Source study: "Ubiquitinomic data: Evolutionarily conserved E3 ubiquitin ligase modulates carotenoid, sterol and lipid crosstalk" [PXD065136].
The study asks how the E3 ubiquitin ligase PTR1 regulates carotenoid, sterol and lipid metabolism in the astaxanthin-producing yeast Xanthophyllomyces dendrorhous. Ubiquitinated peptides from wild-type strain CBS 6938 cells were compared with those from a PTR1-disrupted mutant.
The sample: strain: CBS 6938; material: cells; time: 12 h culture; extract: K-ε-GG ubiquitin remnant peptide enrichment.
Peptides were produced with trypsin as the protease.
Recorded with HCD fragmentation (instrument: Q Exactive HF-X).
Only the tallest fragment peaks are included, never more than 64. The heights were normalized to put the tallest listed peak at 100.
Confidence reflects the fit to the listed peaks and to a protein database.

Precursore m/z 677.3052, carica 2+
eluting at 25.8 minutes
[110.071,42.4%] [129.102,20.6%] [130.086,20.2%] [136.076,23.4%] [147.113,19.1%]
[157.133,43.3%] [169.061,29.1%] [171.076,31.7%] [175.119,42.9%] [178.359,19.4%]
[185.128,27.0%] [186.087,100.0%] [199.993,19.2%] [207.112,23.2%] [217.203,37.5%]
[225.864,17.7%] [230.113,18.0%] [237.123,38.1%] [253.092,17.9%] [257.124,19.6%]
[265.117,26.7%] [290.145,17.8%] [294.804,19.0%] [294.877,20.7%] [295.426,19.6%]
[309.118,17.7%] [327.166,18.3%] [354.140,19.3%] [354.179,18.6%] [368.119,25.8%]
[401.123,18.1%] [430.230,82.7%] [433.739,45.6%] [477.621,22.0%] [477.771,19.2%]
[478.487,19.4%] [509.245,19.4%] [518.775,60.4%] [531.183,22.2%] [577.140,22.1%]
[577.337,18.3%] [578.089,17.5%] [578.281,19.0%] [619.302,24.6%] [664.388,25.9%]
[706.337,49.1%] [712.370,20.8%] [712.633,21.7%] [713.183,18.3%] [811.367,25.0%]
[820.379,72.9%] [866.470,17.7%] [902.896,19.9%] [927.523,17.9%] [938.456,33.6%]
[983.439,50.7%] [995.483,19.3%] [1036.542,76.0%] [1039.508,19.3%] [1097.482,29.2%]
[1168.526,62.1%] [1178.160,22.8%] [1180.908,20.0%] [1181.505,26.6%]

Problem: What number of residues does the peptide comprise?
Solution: A total of 12 residues.

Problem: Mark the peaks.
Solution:
- y(1), 175.12
- y(2), 290.15
- y(5), 619.30
- y(6), 706.34
- y(7), 820.38
- y(8), 983.44
- y(9), 1097.48
- y(10), 1168.53
- b(2), 186.09
- b(3), 257.12
- b(2)-17, 169.06
- b(4)-17, 354.14
- immonium Y, 136.08

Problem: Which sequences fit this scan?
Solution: GQANYNSSEIDR (confidence 0.99)